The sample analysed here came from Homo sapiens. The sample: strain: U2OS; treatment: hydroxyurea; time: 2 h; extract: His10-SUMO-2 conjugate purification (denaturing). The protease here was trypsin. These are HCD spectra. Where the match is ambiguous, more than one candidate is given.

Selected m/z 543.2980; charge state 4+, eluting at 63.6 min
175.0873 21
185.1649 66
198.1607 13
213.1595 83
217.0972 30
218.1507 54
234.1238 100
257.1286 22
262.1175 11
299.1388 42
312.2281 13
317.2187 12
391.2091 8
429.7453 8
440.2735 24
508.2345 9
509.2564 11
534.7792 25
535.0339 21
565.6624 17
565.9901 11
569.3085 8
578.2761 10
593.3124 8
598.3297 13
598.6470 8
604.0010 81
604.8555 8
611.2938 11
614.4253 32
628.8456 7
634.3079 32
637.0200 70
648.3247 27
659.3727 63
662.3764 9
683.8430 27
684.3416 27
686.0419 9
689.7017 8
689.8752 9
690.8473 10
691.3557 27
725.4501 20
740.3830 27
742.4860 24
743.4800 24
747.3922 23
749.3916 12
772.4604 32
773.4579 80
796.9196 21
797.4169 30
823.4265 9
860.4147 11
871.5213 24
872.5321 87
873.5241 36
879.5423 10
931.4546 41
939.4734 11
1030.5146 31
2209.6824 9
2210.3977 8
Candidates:
1. NFVDTVRDTTAAHQALLVAK, probable
Calculated monoisotopic mass: 2169.1542 Da; Explained intensity: 30%; Cleavages seen: 9 of 19; Protein match: Solute carrier family 12 member 7 (SLC12A7, Q9Y666); Observed mass: 2169.163 Da
Fragment assignments: 218.1507: y2+; 317.2187: y3+; 614.4253: y6+; 742.4860: y7+; 879.5423: y8+; 440.2735: y8++; 565.6624: y16+++; 604.0010: y17+++; 637.0200: y18+++; 686.0419: y19+++; 262.1175: b2+; 725.4501: y7-NH3+; 1030.5146: b9-H2O+; 234.1238: a2+